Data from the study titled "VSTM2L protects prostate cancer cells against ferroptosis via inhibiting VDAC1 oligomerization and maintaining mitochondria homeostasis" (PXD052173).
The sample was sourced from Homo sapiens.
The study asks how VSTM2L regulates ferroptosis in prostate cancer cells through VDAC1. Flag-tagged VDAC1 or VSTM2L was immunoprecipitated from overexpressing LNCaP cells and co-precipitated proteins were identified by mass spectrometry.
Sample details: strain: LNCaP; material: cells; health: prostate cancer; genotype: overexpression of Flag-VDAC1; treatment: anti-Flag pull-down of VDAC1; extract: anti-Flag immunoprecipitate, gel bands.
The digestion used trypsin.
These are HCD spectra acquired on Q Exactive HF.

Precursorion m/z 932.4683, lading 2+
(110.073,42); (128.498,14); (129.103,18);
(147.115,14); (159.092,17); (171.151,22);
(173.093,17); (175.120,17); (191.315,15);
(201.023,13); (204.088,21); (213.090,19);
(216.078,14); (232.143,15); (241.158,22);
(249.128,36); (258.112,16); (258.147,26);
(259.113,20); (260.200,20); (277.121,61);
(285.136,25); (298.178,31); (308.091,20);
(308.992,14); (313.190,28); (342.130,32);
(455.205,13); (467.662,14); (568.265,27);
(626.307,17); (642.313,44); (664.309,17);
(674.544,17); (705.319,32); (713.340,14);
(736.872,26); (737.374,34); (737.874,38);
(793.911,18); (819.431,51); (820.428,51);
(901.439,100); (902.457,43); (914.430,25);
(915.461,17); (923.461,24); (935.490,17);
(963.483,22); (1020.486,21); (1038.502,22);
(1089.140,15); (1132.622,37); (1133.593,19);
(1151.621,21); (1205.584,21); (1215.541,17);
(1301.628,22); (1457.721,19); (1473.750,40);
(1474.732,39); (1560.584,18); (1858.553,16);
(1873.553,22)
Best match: (+27.99)-VLGSQEALHPVHYEEK (good, 90%)
PTMs: formylation on the N-terminus; Monoisotopic mass: 1862.9163 Da; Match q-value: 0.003; From protein: Amine oxidase [flavin-containing] A (MAOA, P21397); Residues: 380-395; Observed mass: 1862.922 Da
Ions assigned: immonium H 110.07, y1-H2O 129.10, y1 147.12, b2 241.16, y2-H2O 258.15, b3 298.18, y4 568.27, b6 642.31, y5 705.32, b7 713.34, y7 901.44, precursor-H2O^2+ 923.46, b9 963.48, y8-H2O 1020.49, y8 1038.50, y9-H2O 1133.59, y10-NH3 1205.58